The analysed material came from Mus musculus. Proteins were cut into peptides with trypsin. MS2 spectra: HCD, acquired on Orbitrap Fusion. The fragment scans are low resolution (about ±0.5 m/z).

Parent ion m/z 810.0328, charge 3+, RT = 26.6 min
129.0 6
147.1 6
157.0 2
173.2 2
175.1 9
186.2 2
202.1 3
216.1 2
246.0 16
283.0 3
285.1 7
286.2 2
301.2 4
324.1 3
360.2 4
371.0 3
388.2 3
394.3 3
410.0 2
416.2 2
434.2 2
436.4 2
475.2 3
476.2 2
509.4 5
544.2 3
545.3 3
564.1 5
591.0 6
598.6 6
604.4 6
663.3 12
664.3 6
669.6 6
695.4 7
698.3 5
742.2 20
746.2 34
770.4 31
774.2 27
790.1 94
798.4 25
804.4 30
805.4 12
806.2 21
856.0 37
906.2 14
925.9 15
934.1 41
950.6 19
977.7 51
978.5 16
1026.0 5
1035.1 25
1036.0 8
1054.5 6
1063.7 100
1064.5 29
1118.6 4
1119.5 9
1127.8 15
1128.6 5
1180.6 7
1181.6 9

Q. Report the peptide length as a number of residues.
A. Residues: 24.

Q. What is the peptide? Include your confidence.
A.
#1 SSQGDSGVDLSAESRESSATSSQR: almost certain, 99%

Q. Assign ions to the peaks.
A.
ion	m/z
a2	147.1
y1 or b2	175.1
b4	360.2
b5	475.2
y12++	663.3
y13++	698.3
y14++	742.2
y15++	798.4
precursor-H2O+++	804.4
y16++	856.0
b19++	925.9
y18++	934.1
y19++	977.7
y20++	1035.1
y21++ or b22++	1063.7
y22++ or b23++	1127.8

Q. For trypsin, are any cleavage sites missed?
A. The count is 1, after R15.

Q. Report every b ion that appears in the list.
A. b4, b5 and b19.

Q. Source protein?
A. Protein PRRC2B (Prrc2b, Q7TPM1), residues 982 to 1005.